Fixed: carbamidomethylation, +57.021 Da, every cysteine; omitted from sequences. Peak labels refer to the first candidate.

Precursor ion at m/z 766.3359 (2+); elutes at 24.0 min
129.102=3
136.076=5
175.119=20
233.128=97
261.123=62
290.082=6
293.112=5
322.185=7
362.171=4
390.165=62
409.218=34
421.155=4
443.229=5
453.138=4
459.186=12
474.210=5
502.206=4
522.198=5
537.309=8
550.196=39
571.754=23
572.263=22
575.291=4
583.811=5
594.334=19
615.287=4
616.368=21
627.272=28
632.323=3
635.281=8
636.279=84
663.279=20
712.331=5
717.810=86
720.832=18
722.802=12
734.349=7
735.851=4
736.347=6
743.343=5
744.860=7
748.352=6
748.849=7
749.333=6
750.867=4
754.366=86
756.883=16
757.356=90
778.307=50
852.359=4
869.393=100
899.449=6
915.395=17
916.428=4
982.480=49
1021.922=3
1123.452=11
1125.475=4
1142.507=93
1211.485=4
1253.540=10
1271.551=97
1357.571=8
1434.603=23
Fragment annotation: 175.12 y1, 322.19 y2, 409.22 y3, 537.31 y4, 594.33 y5, 754.37 y6, 869.39 y7, 982.48 y8, 1142.51 y9, 571.75 y9²⁺, 1271.55 y10, 636.28 y10²⁺, 1434.60 y11, 717.81 y11²⁺, 261.12 b2, 390.17 b3, 550.20 b4, 663.28 b5, 778.31 b6, 1123.45 b9, 736.35 y6-H2O, 852.36 y7-NH3, 1125.48 y9-NH3, 1253.54 y10-H2O, 627.27 y10-H2O²⁺, 233.13 a2, 362.17 a3, 522.20 a4, 635.28 a5, 290.08 int(EC), 293.11 int(YE), 136.08 Imm-Y
Matches: {"PYECIDCGKSFR": "99%"}
Chemical formula: C65H98N18O21S2
Theoretical neutral mass: 1530.6595 Da
Precursor mass error: -1.5 ppm
Share of listed intensity explained: 78%
Cleavages seen: 11 of 11
Observed mass: 1530.657 Da
Probable co-eluting peptide: SYNHLQGDVRWR [z=2] - 502.21 b4, 615.29 b5, 616.37 y4, 743.34 b6, 915.40 b8

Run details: Conditions of this sample: run type: standard. The method of fragmentation was HCD. The peptides are synthetic standards.